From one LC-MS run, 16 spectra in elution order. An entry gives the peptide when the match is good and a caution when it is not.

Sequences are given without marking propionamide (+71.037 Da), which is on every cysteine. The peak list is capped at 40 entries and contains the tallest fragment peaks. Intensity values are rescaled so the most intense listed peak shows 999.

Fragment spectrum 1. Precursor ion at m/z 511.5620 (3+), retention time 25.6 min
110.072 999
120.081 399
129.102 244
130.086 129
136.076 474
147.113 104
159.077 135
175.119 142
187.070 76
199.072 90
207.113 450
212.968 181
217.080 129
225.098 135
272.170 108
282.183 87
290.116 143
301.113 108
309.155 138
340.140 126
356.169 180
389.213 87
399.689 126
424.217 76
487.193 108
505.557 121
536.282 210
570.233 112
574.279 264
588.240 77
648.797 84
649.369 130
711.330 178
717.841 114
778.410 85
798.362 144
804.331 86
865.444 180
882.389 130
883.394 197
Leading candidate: HSFDTFSHQRPC [0.99]
Marked peaks: 110.072 Imm-H | 120.081 Imm-F | 574.279 y4+ | 356.169 y5++ | 711.330 y5+ | 798.362 y6+ | 290.116 y2+ | 225.098 b2+ | 217.080 int(DT) | 399.689 y6++ | 505.557 precursor-H2O+++ | 570.233 b5-H2O+ | 487.193 b4+ | 199.072 int(DT-H2O) | 804.331 b7-H2O+ | 588.240 b5+

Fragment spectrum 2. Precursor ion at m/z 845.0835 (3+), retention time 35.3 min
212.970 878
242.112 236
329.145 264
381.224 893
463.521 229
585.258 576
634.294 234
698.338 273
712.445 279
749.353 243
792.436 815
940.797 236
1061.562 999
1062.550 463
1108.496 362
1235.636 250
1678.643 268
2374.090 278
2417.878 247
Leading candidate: ATSSLSTSGISM[+15.9949]ASSSPATPSNIPHK selected as M+1 [0.60]
Marked peaks: 1061.562 y10+ | 381.224 y3+ | 792.436 y7+ | 329.145 b4-H2O+ | 1235.636 y12+ | 242.112 b3-H2O+

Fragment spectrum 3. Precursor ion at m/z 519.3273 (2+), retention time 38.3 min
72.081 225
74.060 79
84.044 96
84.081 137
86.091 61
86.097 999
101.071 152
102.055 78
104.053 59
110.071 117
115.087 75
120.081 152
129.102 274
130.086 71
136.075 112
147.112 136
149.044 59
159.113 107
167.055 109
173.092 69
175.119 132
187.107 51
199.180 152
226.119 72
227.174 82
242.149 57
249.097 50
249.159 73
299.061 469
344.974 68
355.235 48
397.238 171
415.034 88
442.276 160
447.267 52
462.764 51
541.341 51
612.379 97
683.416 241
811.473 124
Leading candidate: ILQAAVPVAR [0.99]
Marked peaks: 86.097 Imm-L/I | 683.416 y7+ | 72.081 Imm-V | 442.276 y4+ | 199.180 a2+ | 101.071 Imm-Q | 175.119 y1+ | 811.473 y8+ | 612.379 y6+ | 84.044 Imm-Q-NH3 | 227.174 b2+ | 242.149 int(LQ) | 541.341 y5+ | 355.235 b3+

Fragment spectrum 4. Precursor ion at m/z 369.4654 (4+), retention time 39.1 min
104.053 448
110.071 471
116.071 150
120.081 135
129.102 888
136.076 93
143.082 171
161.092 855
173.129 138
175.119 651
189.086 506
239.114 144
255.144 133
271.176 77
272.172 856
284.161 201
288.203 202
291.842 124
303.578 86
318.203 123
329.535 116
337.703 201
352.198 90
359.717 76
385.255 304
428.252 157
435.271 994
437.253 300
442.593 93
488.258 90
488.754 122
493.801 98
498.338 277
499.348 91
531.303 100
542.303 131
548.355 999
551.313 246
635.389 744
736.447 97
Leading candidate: MKIDIHTHILPR selected as M+1 [0.99]
Marked peaks: 272.172 y2+ | 635.389 y5+ | 175.119 y1+ | 110.071 Imm-H | 104.053 Imm-M | 385.255 y3+ | 437.253 y7++ | 498.338 y4+ | 551.313 y9++ | 428.252 y7-H2O++ | 239.114 int(HT) | 255.144 y2-NH3+ | 542.303 y9-H2O++ | 291.842 y7+++ | 318.203 y5++ | 488.754 b8++ | 329.535 y8+++ | 493.801 y8++ | 736.447 y6+ | 488.258 b4+ | 352.198 int(IHT) | 359.717 y6-H2O++

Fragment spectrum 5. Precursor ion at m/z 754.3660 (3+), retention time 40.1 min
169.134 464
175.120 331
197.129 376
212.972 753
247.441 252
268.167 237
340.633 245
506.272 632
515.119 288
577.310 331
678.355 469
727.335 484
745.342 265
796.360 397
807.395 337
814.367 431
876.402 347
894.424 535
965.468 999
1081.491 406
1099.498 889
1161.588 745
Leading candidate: ESARPADSPTSPVASETASPFR selected as M+1 [0.90]
Marked peaks: 965.468 y9+ | 1099.498 b11+ | 1161.588 y11+ | 506.272 y4+ | 894.424 y8+ | 727.335 b7+ | 678.355 y6+ | 169.134 int(PV-CO) | 814.367 b8+ | 1081.491 b11-H2O+ | 796.360 b8-H2O+ | 197.129 int(PV) | 807.395 y7+ | 577.310 y5+ | 175.120 y1+ | 268.167 int(PVA)

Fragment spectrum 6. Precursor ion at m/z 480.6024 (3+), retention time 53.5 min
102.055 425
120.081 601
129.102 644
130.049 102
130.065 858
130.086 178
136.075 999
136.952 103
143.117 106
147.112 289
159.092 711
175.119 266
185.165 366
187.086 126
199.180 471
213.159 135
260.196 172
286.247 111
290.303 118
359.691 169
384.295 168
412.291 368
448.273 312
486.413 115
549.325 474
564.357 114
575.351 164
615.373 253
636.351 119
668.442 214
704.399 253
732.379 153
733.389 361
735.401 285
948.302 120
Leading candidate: KLGIYEWTSTLK selected as M+1 [0.99]
Marked peaks: 136.075 Imm-Y | 159.092 Imm-W | 129.102 y1-H2O+ | 549.325 y5+ | 102.055 Imm-E | 412.291 b4+ | 448.273 y4+ | 147.112 y1+ | 735.401 y6+ | 704.399 b6+ | 130.086 y1-NH3+ | 260.196 y2+ | 359.691 y6-NH3++ | 384.295 a4+ | 575.351 b5+

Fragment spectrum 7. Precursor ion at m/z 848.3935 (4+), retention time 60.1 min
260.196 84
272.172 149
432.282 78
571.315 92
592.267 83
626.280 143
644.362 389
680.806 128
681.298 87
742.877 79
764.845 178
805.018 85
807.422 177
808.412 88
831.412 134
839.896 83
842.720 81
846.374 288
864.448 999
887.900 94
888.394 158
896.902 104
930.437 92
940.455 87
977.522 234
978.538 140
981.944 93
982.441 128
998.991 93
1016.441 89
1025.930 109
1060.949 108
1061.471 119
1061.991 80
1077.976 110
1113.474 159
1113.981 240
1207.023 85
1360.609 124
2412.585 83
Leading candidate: EREEQM[+15.9949]LAHGYPAYTTSCAWLGYPDATLK selected as M+2 [0.90]
Marked peaks: 864.448 y8+ | 644.362 y6+ | 846.374 b14++ | 1113.981 b19++ M+1 | 977.522 y9+ | 764.845 b13++ | 807.422 y7+ | 1113.474 b19++ | 888.394 b15-NH3++ | 680.806 b11++ | 982.441 b17-NH3++ | 1360.609 b11+ | 1077.976 b18++ | 896.902 b15++ | 887.900 b15-H2O++ | 981.944 b17-H2O++ | 260.196 y2+ | 432.282 y4+

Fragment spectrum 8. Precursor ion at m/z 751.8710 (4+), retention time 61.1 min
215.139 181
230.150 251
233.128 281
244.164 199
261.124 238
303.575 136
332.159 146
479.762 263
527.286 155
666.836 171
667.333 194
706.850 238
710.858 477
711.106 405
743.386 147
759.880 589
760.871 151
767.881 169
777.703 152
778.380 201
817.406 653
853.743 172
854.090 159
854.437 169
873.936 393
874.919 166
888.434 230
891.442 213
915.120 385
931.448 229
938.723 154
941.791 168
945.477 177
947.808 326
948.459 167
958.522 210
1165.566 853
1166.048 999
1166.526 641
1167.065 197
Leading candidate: YPALTKPENQDIDWTLLEGETREER selected as M+1 [0.40]; alternatively YPALTKPEN[+0.9840]QDIDWTLLEGETREER [0.30]; alternatively YPALTKPENQ[+0.9840]DIDWTLLEGETREER [0.15]
Marked peaks (top candidate): 759.880 y12++ | 710.858 y24++++ | 711.106 y24++++ M+1 | 873.936 y14++ | 915.120 y23+++ | 233.128 a2+ | 261.124 b2+ | 931.448 y15++ | 891.442 y22+++ | 667.333 y11++ M+1 | 853.743 y21+++ | 666.836 y11++ | 332.159 b3+

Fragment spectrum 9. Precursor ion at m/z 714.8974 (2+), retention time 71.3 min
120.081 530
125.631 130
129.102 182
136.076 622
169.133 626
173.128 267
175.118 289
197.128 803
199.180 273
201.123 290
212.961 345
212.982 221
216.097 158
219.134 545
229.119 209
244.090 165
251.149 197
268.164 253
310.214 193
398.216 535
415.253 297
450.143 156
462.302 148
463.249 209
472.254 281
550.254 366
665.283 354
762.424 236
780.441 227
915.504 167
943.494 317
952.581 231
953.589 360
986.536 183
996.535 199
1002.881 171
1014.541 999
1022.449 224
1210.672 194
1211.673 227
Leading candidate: IHFPLATYAPVIS [0.99]
Marked peaks: 1014.541 b9+ | 197.128 int(PV) | 169.133 int(PV-CO) | 136.076 Imm-Y | 219.134 y2+ | 398.216 b3+ | 120.081 Imm-F | 943.494 b8+ | 415.253 y4+ | 201.123 y2-H2O+ | 472.254 b8++ | 268.164 int(APV) | 762.424 b7-H2O+ | 780.441 b7+ | 1211.673 b11+ M+1 | 463.249 b8-H2O++ | 996.535 b9-H2O+ | 251.149 b2+ | 1210.672 b11+ | 310.214 int(PVI) | 915.504 a8+

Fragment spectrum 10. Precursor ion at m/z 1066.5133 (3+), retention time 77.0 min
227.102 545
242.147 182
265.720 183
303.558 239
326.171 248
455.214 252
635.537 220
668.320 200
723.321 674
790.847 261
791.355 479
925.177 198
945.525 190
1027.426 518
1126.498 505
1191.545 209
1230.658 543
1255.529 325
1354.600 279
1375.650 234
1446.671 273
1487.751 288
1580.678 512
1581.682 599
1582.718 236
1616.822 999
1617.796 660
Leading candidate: IQLWGHPIAVDWAEPEVEVDEDTM[+15.9949]SSVK selected as M+1 [0.90]
Marked peaks: 1616.822 b14+ | 1581.682 y14+ M+1 | 227.102 int(EP) | 1230.658 b11+ | 1027.426 y9+ | 1580.678 y14+ | 1126.498 y10+ | 791.355 y14++ M+1 | 1255.529 y11+ | 1487.751 b13+ | 1354.600 y12+ | 790.847 y14++ | 455.214 int(EPEV) | 326.171 int(PEV) | 668.320 y6+ | 945.525 b8+ | 242.147 b2+

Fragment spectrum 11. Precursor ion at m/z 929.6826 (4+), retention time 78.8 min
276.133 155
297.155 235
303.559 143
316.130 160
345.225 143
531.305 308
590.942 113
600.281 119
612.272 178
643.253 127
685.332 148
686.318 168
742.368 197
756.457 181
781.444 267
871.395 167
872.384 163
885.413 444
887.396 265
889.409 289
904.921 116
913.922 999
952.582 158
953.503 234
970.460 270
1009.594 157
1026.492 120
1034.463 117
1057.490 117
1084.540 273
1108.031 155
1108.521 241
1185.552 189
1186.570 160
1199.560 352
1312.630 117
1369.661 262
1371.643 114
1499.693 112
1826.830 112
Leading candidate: IGGTNAEVM[+15.9949]PAQWEFQIGPCEGIDMGDHLWVAR selected as M+1 [0.90]; alternatively IGGTNAEVM[+15.9949]PAQWEFQ[+0.9840]IGPCEGIDMGDHLWVAR [0.05]
The extra dalton could be deamidation or an isotope peak.
Marked peaks (top candidate): 913.922 y16++ | 885.413 y15++ | 1199.560 y10+ | 531.305 y4+ | 889.409 b9+ | 1084.540 y9+ | 970.460 y17++ | 781.444 y6+ | 1369.661 y12+ | 297.155 int(PAQ) | 953.503 y8+ | 742.368 b8+ | 1185.552 b12+ | 871.395 b9-H2O+ | 872.384 b9-NH3+ | 316.130 int(WE) | 276.133 int(FQ) | 1108.031 y19++ | 685.332 y12++ | 345.225 y3+ | 600.281 y10++ | 1312.630 y11+ | 1057.490 b11+ | 904.921 y16-H2O++ | 1371.643 b13+ | 1826.830 y16+

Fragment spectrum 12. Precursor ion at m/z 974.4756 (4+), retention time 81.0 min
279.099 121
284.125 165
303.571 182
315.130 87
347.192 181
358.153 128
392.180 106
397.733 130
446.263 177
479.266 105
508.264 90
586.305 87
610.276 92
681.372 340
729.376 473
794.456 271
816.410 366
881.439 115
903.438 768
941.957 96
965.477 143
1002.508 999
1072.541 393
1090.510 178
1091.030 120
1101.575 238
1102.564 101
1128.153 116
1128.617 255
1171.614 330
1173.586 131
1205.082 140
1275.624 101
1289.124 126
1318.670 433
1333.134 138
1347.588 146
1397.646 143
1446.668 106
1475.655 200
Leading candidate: HGYPLIIYDVFPDACKEFLDAGEQ[+0.9840]VVSSPADVAEK [0.65]; alternatively HGYPLIIYDVFPDACKEFLDAGEQVVSSPADVAEK selected as M+1 [0.25]
The extra dalton could be deamidation or an isotope peak.
Marked peaks (top candidate): 1002.508 y10+ | 903.438 y9+ | 729.376 y7+ | 1318.670 b11+ | 1072.541 b9+ | 816.410 y8+ | 681.372 b6+ | 1171.614 b10+ | 794.456 b7+ | 1101.575 y11+ | 347.192 y3+ | 1090.510 b18++ | 446.263 y4+ | 284.125 int(PDA) | 1397.646 b24++ | 1333.134 b23++ | 397.733 b7++ | 358.153 b3+ | 1289.124 y24++ | 279.099 int(YD) | 392.180 int(IYD) | 479.266 b8++ | 586.305 b10++

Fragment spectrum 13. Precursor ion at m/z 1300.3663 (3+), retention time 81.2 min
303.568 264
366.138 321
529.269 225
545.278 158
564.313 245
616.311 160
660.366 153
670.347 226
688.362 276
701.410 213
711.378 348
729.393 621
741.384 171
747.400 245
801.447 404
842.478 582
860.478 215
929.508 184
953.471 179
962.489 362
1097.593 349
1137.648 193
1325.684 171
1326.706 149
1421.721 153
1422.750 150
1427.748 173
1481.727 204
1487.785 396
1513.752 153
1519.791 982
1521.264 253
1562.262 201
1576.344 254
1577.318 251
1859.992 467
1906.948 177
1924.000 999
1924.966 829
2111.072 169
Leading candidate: ALGTGFSIIPVGGTYLIQSVPAELNM[+15.9949]DHTVVLQLAEK selected as M+1 [0.60]
Marked peaks: 1924.000 y17+ | 1519.791 y28++ | 729.393 b8-H2O+ | 842.478 b9-H2O+ | 1487.785 y28-CH4SO++ | 962.489 y17++ | 1576.344 y29++ | 747.400 b8+ | 529.269 b6-H2O+ | 860.478 b9+ | 701.410 y6+ | 1137.648 y10+ | 953.471 y17-H2O++ | 1906.948 y17-NH3+ | 616.311 b7-H2O+ | 1421.721 y26++ | 1513.752 y13+

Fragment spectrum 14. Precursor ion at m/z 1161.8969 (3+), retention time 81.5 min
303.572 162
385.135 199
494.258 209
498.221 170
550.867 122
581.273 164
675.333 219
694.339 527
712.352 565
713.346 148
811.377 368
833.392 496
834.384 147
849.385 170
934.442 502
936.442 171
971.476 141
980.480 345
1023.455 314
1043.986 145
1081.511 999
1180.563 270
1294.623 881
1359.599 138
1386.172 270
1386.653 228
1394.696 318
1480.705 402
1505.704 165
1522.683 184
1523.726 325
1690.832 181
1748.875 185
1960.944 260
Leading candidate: LGPDDTLPGPELSTEPDGPLSVNVFTSAEELER selected as M+2 [0.90]
Marked peaks: 1081.511 y9+ | 1294.623 y11+ | 712.352 b7+ | 694.339 b7-H2O+ | 934.442 y8+ | 833.392 y7+ | 1480.705 y13+ | 980.480 y18++ | 1180.563 y10+ | 675.333 y5+ | 494.258 int(PGPEL) | 385.135 int(GPDD) | 1690.832 y15+ | 498.221 b5+ | 971.476 y18-H2O++

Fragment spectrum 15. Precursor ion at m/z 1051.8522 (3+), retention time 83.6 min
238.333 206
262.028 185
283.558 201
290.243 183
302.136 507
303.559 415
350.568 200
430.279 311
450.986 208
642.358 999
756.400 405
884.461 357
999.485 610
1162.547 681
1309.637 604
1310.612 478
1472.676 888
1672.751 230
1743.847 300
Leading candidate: SVDVTNTTFLLM[+15.9949]AASIYFYDQNPDAALR selected as M+1 [0.85]
Marked peaks: 642.358 y6+ | 1472.676 y12+ | 1162.547 y10+ | 999.485 y9+ | 1309.637 y11+ | 302.136 b3+ | 756.400 y7+ | 884.461 y8+ | 430.279 y4+ | 1743.847 y15+

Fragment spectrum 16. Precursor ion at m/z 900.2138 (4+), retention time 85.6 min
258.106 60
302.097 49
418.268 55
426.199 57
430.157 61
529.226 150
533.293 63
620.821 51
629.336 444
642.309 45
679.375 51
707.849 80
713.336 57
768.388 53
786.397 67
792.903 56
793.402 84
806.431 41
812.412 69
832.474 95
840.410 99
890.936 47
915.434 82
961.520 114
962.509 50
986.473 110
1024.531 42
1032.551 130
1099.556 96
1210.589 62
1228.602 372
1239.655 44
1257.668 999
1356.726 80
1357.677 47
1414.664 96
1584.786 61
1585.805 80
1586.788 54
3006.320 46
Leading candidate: LGGDTTQLEALEWLGLLGDEQVPQAESLVDALSK selected as M+2 [0.85]; alternatively LGGDTTQLEALEWLGLLGDEQ[+0.9840]VPQAESLVDALSK selected as M+1 [0.05]
The extra dalton could be deamidation or an isotope peak.
Marked peaks (top candidate): 1257.668 y12+ | 629.336 y12++ | 1228.602 b12+ | 1032.551 y10+ | 961.520 y9+ | 986.473 b10+ | 1099.556 b11+ | 1414.664 b13+ | 832.474 y8+ | 915.434 b9+ | 1356.726 y13+ | 786.397 b8+ | 533.293 y5+ | 1210.589 b12-H2O+ | 430.157 int(GDEQ) | 1584.786 b15+ | 258.106 int(EQ) | 426.199 b5-H2O+ | 418.268 y4+ | 768.388 b8-H2O+ | 620.821 y12-NH3++ | 302.097 int(GDE) | 1239.655 y12-H2O+

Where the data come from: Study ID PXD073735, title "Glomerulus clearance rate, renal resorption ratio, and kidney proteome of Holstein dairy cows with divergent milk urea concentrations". The sample originates from Bos taurus. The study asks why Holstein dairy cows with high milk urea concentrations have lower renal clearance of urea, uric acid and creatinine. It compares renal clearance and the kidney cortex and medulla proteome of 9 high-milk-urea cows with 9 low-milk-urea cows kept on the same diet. Sample details: strain: German Holstein; material: kidney cortex and medulla; medium: total mixed ration, 15% crude protein. Proteolysis: trypsin. MS/MS acquired on Q Exactive HF.